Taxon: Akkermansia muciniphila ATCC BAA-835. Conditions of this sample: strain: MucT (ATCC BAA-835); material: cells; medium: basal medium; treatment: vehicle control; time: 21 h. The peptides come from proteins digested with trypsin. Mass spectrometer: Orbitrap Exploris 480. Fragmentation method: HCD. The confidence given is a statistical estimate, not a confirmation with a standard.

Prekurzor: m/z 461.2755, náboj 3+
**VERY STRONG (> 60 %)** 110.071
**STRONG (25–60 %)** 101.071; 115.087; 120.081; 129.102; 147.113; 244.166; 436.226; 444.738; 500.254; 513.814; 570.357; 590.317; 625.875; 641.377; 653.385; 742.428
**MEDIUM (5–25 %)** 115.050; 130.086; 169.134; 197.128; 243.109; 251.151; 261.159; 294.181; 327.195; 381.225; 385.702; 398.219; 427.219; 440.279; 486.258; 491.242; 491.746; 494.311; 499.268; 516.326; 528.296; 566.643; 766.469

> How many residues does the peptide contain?
Peptide length = 12 residues.

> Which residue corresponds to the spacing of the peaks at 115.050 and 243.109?
gap=128.059; residue=glutamine (Q); residue mass=128.059

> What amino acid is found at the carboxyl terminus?
That is lysine (K).

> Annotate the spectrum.
147.113	y1 +K
516.326	y4 +NRV
653.385	y5 +H
327.195	y5^2
766.469	y6 +L
440.279	y7^2 +L
513.814	y8^2 +F
570.357	y9^2 +I
115.050	b2 +GG
243.109	b3 +Q
129.102	y1-H2O
130.086	y1-NH3
625.875	y10-NH3^2
251.151	internal LH
261.159	internal IF
101.071	Q immonium
110.071	H immonium
120.081	F immonium

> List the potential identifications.
GGQIFLLHNRVK [99%]

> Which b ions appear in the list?
b2 and b3.